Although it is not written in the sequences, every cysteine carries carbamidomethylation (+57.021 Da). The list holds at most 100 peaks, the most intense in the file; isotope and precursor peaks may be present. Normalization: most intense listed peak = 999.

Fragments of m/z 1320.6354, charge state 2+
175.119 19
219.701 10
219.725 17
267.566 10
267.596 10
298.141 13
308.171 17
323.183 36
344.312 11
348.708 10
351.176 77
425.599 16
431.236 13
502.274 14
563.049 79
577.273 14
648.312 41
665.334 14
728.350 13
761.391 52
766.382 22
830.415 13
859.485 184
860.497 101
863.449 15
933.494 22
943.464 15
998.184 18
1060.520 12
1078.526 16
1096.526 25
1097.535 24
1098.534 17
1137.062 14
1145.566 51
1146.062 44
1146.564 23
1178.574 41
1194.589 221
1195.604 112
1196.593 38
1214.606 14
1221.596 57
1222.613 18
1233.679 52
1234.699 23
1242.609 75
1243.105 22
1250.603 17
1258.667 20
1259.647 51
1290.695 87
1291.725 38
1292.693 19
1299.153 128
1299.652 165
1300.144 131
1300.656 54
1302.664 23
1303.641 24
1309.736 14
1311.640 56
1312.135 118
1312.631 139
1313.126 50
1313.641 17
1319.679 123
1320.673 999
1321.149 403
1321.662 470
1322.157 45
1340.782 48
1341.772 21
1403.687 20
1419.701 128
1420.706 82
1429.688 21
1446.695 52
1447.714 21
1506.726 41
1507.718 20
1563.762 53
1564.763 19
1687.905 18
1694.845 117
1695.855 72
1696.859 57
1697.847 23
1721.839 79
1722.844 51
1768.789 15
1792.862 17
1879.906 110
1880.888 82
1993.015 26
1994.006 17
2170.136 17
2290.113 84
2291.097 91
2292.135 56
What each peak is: y1 = 175.12; y3 = 431.24; y4 = 502.27; y5 = 665.33; y6 = 766.38; y10 = 1194.59; y12 = 1419.70; y13 = 1506.73; y14 = 1563.76; y16 = 1721.84; y17 = 1792.86; y18 = 1879.91; y19 = 1993.02; y22 = 2290.11; y22++ = 1145.57; y24++ = 1242.61; b3 = 351.18; b5 = 577.27; b6 = 648.31; b7 = 761.39; b13 = 1221.60; b15 = 1446.70; y22-NH3++ = 1137.06; b8-H2O = 830.42; b15-NH3 = 1429.69; b22-H2O++ = 1096.53; a3 = 323.18; precursor-H2O++ = 1311.64; precursor-NH3++ = 1312.14; internal PEA = 298.14; y22++ 13C = 1146.06; y22++ 13C2 = 1146.56; y24++ 13C = 1243.11; precursor-NH3++ 13C = 1312.63; precursor-NH3++ 13C2 = 1313.13; y12 13C = 1420.71; y13 13C = 1507.72; y14 13C = 1564.76; y16 13C = 1722.84; y19 13C = 1994.01; y22 13C = 2291.10
Match: [+43.0058]-LGHPEALSAGTGSPQPPSFTYAQQR
Confidence: very likely
Mods: carbamylation on the N-terminus
Molecular formula: C115H174N34O38
Share of listed intensity explained: 33%
Protein: Zyxin (ZYX, Q15942)
Location: 296-320
Species: Homo sapiens
Observed mass: 2639.256 Da
Order not fixed by the main ion series: G2-H3, P4-E5, G10-T11, P14-Q15, P16-F19

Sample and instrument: Sample from Homo sapiens. Recorded for this sample: strain: NB4; material: cells; medium: RPMI-1640; method: label-free nanoLC-MS/MS, Q Exactive, Top10 HCD. For digestion, trypsin was used. MS2 fragmentation method: HCD.